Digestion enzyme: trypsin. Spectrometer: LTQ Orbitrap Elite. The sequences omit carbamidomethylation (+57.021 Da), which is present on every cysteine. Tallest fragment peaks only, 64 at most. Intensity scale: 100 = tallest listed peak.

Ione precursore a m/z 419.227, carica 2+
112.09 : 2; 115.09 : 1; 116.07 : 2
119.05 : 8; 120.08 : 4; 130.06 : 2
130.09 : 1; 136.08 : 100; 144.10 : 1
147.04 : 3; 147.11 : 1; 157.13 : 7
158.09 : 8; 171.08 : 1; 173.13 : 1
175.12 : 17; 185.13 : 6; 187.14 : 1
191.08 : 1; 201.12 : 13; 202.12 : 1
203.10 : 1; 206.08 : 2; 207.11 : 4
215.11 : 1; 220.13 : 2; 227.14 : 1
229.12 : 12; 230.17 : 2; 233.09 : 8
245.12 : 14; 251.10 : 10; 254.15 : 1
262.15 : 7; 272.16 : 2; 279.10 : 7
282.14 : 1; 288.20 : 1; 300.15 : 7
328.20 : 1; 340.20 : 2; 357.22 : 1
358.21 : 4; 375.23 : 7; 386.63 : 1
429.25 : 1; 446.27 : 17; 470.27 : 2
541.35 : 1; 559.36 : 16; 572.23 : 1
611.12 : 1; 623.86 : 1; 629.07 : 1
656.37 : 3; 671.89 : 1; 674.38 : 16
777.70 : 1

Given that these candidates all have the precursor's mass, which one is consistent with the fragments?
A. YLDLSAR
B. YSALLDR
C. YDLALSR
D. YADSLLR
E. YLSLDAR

Candidate C.

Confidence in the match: very high, 99%
Ions assigned: imm. R-NH3 at 112.09 | imm. Y at 136.08 | int. LA-CO at 157.13 | y1-NH3 at 158.09 | int. LS-CO at 173.13 | y1 at 175.12 | int. LA at 185.13 | int. LS at 201.12 | int. DL at 229.12 | y2-NH3 at 245.12 | a2 at 251.10 | int. ALS-H2O at 254.15 | y2 at 262.15 | int. ALS at 272.16 | b2 at 279.10 | int. DLA at 300.15 | y3-H2O at 357.22 | y3-NH3 at 358.21 | y3 at 375.23 | y4-NH3 at 429.25 | y4 at 446.27 | y5-H2O at 541.35 | y5 at 559.36 | y6-H2O at 656.37 | y6 at 674.38